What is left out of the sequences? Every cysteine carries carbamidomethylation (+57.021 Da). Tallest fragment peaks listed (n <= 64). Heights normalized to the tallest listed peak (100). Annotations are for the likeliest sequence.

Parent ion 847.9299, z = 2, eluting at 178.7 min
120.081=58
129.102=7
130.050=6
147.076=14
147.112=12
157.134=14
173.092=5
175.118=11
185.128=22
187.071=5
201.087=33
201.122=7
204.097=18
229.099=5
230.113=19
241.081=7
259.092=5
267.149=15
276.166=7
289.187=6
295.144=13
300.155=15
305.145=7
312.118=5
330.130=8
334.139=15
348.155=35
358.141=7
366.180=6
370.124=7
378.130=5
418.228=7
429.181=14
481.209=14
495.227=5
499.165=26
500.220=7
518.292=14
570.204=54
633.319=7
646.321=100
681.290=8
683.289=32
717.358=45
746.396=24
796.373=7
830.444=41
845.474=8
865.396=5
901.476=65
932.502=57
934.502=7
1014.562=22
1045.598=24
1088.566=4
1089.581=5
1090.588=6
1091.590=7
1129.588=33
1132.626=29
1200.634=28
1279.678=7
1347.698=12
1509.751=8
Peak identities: 120.081 imm F, 129.102 y1-H2O, 147.112 y1, 157.134 internal IA-CO, 173.092 a2, 185.128 internal IA, 187.071 internal AD, 201.087 b2, 201.122 y2-NH3, 229.099 internal PM, 267.149 internal FF-CO, 289.187 y3, 295.144 internal FF, 300.155 internal ADI, 334.139 internal FAD, 348.155 b3, 358.141 internal PME, 366.180 internal FFA, 418.228 y4, 429.181 internal APME, 481.209 internal FFAD, 495.227 b4, 500.220 internal PMEAA, 646.321 y6, 681.290 b6, 717.358 y7, 830.444 y8, 865.396 b8, 901.476 y9, 1014.562 y10, 1129.588 y11, 1200.634 y12, 1347.698 y13
Best match: AEFFADIALAPMEAAK, almost certain, 99%
PTMs: none
Molecular formula: C78H119N17O23S
Monoisotopic mass: 1693.8385 Da
Matched intensity: 61%
Measured neutral mass: 1693.845 Da

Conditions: The biological material was derived from Homo sapiens. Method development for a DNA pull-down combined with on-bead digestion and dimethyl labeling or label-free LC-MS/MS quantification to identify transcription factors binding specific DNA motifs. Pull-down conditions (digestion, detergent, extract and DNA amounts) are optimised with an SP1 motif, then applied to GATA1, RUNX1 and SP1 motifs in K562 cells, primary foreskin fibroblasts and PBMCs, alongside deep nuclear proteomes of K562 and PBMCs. Sample conditions: strain: K562; treatment: none (nuclear proteome); extract: nuclear extract, FASP digest; method: label-free, SAX fractionation; fraction: SAX pH 3. The data were collected using HCD fragmentation.